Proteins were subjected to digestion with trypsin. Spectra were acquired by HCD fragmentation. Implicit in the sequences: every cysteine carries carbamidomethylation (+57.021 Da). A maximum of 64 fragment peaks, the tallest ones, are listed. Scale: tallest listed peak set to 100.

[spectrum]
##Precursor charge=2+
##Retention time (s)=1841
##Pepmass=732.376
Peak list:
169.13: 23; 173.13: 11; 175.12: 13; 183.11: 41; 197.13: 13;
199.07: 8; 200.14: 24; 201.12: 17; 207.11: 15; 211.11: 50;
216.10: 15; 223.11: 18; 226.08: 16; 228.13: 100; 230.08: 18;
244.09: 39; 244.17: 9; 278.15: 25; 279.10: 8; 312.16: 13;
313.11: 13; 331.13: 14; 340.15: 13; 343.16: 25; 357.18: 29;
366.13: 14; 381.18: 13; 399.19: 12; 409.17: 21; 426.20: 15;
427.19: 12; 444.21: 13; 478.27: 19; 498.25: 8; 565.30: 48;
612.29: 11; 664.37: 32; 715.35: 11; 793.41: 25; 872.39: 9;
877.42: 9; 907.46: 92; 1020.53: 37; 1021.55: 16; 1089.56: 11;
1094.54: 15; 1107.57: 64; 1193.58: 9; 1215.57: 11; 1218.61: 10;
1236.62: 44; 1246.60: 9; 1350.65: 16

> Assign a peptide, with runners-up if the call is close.
LNESLNEVSSIMK, 0.99

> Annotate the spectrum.
y2 = 278.15, y4 = 478.27, y5 = 565.30, y6 = 664.37, y7 = 793.41, y8 = 907.46, y9 = 1020.53, y10 = 1107.57, y11 = 1236.62, y12 = 1350.65, b2 = 228.13, b3 = 357.18, b4 = 444.21, y10-H2O = 1089.56, y11-H2O = 1218.61, b2-NH3 = 211.11, b3-NH3 = 340.15, b4-H2O = 426.20, a2 = 200.14, int(SL-CO) = 173.13, int(SL-H2O) = 183.11, int(SL) = 201.12, int(NE-CO) = 216.10, int(NE-H2O) = 226.08, int(NE) = 244.09, int(NES-H2O) = 313.11, int(NES) = 331.13, int(NEV) = 343.16

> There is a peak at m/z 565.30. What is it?
m/z 565.30 is assigned as y5, that is, the last 5 residues (SSIMK), charge 1+.